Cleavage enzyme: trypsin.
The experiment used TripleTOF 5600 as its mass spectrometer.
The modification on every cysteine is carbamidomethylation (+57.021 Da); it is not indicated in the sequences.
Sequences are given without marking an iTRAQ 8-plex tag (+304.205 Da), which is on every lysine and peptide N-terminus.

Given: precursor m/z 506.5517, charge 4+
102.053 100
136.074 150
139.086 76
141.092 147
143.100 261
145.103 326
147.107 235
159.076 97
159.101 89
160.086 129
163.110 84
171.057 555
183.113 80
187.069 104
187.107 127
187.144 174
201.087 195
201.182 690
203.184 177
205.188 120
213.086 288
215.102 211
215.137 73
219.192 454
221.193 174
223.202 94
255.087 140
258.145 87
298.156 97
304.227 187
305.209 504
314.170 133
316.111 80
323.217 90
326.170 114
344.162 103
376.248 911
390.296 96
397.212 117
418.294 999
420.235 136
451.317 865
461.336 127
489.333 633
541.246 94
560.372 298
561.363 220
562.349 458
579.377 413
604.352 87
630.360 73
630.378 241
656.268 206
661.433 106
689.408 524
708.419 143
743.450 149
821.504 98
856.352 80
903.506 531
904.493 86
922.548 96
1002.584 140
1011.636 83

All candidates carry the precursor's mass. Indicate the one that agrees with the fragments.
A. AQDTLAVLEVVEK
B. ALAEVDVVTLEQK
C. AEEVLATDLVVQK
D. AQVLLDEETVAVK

Result: B, ALAEVDVVTLEQK. The counts of b and y ions that match are 3 for A, 11 for B, 3 for C and 2 for D.

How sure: secure
Annotation: immonium E 102.053, LAE internal 314.170, b1+ 376.248, y1+ 451.317, a2+ 461.336, b2+ 489.333, b3+ 560.372, y2-H2O+ 561.363, y2-NH3+ 562.349, y2+ 579.377, b4+ 689.408, y3+ 708.419, y4+ 821.504, b6+ 903.506, y5+ 922.548, b7+ 1002.584